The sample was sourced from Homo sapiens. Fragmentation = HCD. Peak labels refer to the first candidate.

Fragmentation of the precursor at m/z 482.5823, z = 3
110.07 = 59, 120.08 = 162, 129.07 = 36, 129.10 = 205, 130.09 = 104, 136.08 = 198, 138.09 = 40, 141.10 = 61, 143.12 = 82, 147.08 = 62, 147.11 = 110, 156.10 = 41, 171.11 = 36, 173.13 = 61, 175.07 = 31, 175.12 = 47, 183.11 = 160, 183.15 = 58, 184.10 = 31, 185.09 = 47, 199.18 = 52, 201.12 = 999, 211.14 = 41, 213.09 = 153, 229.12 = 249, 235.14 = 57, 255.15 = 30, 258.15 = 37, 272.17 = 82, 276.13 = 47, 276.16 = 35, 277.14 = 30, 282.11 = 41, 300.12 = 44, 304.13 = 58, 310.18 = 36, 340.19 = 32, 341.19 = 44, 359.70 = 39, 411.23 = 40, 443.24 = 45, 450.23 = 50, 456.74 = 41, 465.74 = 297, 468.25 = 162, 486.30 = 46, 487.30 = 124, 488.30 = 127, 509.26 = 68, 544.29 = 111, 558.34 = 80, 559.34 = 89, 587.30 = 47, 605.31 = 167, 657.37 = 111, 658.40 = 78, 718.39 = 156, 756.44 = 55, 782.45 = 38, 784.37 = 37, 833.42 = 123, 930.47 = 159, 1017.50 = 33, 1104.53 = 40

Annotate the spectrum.
110.07 -> immonium H | 129.10 -> y1-H2O | 130.09 -> y1-NH3 | 136.08 -> immonium Y | 147.08 -> y2-NH3 2+ | 147.11 -> y1 | 175.07 -> SS internal | 185.09 -> SP internal | 201.12 -> a2 | 213.09 -> PD internal | 229.12 -> b2 | 282.11 -> SPD-H2O internal | 300.12 -> SPD internal | 310.18 -> y2 | 359.70 -> y6 2+ | 411.23 -> y3 | 450.23 -> y4-H2O | 456.74 -> y8-H2O 2+ | 465.74 -> y8 2+ | 468.25 -> y4 | 509.26 -> y9 2+ | 587.30 -> y5-H2O | 605.31 -> y5 | 718.39 -> y6 | 833.42 -> y7 | 930.47 -> y8 | 1017.50 -> y9 | 1104.53 -> y10

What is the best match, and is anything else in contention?
1) DLISSPDIHGTYK (near certain, 99%)

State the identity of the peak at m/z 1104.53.
The identity of the m/z 1104.53 peak is y10: the last 10 residues (SSPDIHGTYK), charge 1+.

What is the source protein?
Pigment epithelium-derived factor (SERPINF1, P36955), residues 111 to 123.

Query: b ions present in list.
b2.